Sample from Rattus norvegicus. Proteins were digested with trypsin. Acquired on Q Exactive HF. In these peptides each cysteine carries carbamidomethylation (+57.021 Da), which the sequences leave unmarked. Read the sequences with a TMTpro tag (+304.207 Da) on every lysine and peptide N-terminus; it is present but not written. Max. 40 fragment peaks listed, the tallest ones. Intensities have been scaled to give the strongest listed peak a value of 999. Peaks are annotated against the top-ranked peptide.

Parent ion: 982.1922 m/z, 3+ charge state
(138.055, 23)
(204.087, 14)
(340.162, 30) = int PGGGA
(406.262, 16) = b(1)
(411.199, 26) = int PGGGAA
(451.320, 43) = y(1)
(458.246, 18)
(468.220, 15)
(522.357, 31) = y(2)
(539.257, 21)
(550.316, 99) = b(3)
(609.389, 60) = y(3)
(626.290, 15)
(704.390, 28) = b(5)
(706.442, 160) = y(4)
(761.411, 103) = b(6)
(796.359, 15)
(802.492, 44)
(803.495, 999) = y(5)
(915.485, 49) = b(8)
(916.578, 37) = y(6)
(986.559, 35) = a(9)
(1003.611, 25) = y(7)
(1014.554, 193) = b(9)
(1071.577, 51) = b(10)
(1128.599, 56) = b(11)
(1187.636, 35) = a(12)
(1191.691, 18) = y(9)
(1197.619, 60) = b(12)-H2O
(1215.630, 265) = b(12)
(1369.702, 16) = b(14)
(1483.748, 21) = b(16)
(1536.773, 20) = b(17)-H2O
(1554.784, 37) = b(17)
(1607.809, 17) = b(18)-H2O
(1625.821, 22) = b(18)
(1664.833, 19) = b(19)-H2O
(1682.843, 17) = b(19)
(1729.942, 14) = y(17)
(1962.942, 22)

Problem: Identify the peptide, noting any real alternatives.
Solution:
1) TGSPGGPGVGGSPGGGAAGASTSLPPSAK 99%

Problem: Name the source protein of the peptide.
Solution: Cytoplasmic dynein 1 light intermediate chain 1 (Dync1li1, Q9QXU8), residues 456 to 484.

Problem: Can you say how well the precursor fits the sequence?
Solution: Calculated m/z: 982.1922; error: 0.0 ppm.